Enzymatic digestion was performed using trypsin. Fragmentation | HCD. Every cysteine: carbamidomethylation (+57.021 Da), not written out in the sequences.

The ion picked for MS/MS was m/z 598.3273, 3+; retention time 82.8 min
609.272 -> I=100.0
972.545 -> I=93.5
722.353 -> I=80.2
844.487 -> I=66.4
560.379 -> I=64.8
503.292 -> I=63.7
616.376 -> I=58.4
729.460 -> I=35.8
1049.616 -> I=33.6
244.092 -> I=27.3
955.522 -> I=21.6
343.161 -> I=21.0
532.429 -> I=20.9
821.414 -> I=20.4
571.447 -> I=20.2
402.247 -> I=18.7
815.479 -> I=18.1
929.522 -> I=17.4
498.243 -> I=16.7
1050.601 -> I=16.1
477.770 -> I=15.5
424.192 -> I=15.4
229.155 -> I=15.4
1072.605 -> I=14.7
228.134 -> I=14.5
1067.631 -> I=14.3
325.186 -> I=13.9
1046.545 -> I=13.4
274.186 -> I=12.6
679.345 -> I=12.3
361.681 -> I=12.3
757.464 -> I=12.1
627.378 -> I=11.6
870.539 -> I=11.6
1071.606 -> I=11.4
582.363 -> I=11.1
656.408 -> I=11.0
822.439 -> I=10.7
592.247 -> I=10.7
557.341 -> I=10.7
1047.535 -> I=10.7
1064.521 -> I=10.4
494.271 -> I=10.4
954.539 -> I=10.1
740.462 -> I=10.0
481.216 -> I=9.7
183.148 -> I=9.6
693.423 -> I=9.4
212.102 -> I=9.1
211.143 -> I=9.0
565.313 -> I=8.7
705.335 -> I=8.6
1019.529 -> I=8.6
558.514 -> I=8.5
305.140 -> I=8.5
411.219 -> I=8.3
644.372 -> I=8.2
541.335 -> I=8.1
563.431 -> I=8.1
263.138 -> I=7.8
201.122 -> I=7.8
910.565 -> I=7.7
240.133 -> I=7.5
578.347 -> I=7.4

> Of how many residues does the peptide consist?
16 residues.

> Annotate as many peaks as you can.
228.13 int. VQ, 244.09 int. QD, 274.19 y2+, 305.14 b6++, 343.16 int. VQD, 361.68 b7++, 402.25 y3+, 411.22 b8++, 424.19 b4+, 477.77 y8-H2O++, 481.22 b5+, 503.29 y4+, 592.25 b6-NH3+, 609.27 b6+, 616.38 y5+, 705.34 b7-NH3+, 722.35 b7+, 729.46 y6+, 821.41 b8+, 844.49 y7+, 954.54 y8-H2O+, 955.52 y8-NH3+, 972.55 y8+, 1064.52 b10+, 1071.61 y9+, 1072.61 y9+ 13C

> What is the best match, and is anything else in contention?
(+43.01)-HTAAGQLVQDLLTQVR
Confidence: very strong, 99%

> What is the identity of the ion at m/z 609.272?
m/z 609.272, ion b6+, the first 6 residues (HTAAGQ), charge 1+.

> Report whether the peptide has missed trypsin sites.
Zero.

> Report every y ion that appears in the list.
y2, y3, y4, y5, y6, y7, y8 and y9.